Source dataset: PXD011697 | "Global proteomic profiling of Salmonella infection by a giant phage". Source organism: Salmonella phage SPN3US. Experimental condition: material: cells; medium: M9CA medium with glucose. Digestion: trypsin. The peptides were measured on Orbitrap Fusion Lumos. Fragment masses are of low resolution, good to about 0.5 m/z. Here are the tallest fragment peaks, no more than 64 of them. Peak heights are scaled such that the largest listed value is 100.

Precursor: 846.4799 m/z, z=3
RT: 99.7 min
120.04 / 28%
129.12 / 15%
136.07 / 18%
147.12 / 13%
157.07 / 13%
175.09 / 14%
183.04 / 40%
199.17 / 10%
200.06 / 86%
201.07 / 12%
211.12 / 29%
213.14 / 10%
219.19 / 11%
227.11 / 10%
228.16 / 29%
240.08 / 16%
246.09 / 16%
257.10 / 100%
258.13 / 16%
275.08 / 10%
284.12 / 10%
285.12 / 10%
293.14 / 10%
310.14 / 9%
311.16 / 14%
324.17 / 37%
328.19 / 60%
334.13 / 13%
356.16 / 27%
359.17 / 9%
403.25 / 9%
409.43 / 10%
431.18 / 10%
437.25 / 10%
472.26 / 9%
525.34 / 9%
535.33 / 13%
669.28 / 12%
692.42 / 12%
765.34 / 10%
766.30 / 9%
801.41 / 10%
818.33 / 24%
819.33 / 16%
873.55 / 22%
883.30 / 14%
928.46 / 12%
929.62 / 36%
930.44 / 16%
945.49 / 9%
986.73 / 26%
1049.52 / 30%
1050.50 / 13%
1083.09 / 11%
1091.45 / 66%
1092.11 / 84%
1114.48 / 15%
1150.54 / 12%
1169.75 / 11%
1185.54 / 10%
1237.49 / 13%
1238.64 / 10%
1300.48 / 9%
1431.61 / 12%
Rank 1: AQGVPLLISGGIGHSTPFLYAVIAR
Assignment confidence: 0.99
Not ruled out: n/a
Mods: none
Theoretical neutral mass: 2536.4166 Da
Share of listed intensity explained: 55%
Residues whose order the peaks leave open: A1-Q2, P5-L6, S9-G10, G11-I12, G13-S15, P17-F18, Y20-V22
What each peak is:
F immonium: 120.04
Y immonium: 136.07
y_1-H2O: 157.07
y_1: 175.09
b_2-NH3: 183.04
b_2: 200.06
y_2-H2O: 228.16
b_3-NH3: 240.08
y_2: 246.09
b_3: 257.10
a_4: 328.19
b_4: 356.16
y_3: 359.17
y_7++: 403.25
y_9++: 525.34
y_6: 692.42
y_15++: 801.41
y_17++: 873.55
y_19++: 986.73
y_9: 1049.52
y_9 M+1: 1050.50
y_21++: 1092.11
y_10: 1150.54
y_23++: 1169.75
y_13: 1431.61